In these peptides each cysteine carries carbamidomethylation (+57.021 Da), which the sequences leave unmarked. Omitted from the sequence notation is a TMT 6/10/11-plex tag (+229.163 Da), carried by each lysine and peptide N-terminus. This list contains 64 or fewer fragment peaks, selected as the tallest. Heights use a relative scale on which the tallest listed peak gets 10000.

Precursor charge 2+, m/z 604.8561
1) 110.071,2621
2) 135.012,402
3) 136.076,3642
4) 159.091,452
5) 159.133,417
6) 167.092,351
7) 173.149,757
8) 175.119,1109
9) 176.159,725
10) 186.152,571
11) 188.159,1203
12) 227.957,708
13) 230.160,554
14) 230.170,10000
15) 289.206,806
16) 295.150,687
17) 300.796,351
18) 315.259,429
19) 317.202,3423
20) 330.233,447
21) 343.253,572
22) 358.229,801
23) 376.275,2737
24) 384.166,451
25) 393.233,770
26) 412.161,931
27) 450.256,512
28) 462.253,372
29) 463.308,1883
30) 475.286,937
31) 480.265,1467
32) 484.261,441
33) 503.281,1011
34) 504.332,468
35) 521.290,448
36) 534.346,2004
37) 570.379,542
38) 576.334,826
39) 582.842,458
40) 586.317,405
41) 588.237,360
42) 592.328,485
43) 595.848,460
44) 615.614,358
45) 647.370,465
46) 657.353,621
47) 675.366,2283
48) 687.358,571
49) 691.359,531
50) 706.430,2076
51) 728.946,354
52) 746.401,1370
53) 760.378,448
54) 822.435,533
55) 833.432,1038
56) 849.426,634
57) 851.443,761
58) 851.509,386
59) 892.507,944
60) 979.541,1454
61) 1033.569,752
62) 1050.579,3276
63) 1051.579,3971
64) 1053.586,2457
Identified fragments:
- cleaved tag, 230.170
- b1, 317.202
- y1, 376.275
- b4, 675.366
- y5, 706.430
- y3, 534.346
- y2, 463.308
- b5, 746.401
- b6, 833.432
- b2, 503.281
- y6, 892.507
- a2, 475.286
- a3, 576.334
- a1, 289.206
- b4-H2O, 657.353
- a4, 647.370
- parent-H2O²⁺, 595.848
- immonium W, 159.091
- b3-H2O, 586.317
Rank 1: SWTAASK, probability 0.98
Formula: C49[13C]8H91N11[15N]2O15
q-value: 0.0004
Residues the ladder does not order: T3-A4

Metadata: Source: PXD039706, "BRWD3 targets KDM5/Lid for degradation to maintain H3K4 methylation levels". The sample was sourced from Drosophila melanogaster. Experimental condition: material: embryos; time: 18-24 h after egg laying; extract: anti-HA immunoprecipitation; mixed conditions: BRWD3-HA IP and Oregon-R control IP, 3 replicates each. Protein digestion was performed with trypsin. Instrument and fragmentation method: Orbitrap Fusion, HCD.